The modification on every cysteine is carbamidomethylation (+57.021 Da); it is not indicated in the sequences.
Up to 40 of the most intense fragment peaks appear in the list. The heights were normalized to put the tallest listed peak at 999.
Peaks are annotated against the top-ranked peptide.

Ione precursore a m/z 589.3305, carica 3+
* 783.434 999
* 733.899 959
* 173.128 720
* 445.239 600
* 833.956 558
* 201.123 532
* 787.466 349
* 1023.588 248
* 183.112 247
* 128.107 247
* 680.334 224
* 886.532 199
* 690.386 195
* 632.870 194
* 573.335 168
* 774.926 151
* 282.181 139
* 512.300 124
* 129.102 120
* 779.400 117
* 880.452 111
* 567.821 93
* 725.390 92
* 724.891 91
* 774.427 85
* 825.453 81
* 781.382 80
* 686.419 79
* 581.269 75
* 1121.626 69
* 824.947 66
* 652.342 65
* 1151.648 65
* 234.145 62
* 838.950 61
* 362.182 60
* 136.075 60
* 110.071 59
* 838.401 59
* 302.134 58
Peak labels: 234.15 [y2 +SK], 445.24 [y4 +PN], 573.34 [y5 +K], 686.42 [y6 +L], 787.47 [y7 +T], 886.53 [y8 +V], 1023.59 [y9 +H], 512.30 [y9^2], 1151.65 [y10 +Q], 632.87 [y11^2 +L], 690.39 [y12^2 +D], 733.90 [y13^2 +S], 783.43 [y14^2 +V], 833.96 [y15^2 +T], 201.12 [b2 +VT], 880.45 [b8], 129.10 [y1-H2O], 567.82 [y10-NH3^2], 724.89 [y13-H2O^2], 774.43 [y14-H2O^2], 774.93 [y14-NH3^2], 824.95 [y15-H2O^2], 825.45 [y15-NH3^2], 183.11 [b2-H2O], 282.18 [b3-H2O], 173.13 [a2], 302.13 [int VSD], 110.07 [imm. H], 725.39 [y13-H2O^2 M+1]
Sequence: VTVSDLQHVTLKPNSK [very high]
Modifications: none
Molecular formula: C77H132N22O25
Monoisotopic mass: 1764.9734 Da
Error: -2.1 ppm
Intensity explained: 87%
Protein's organism: Homo sapiens
Neutral mass: 1764.970 Da
Order not fixed by the main ion series: P13-N14, S15-K16

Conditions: Biological source: Homo sapiens. Fragmentation was done with HCD.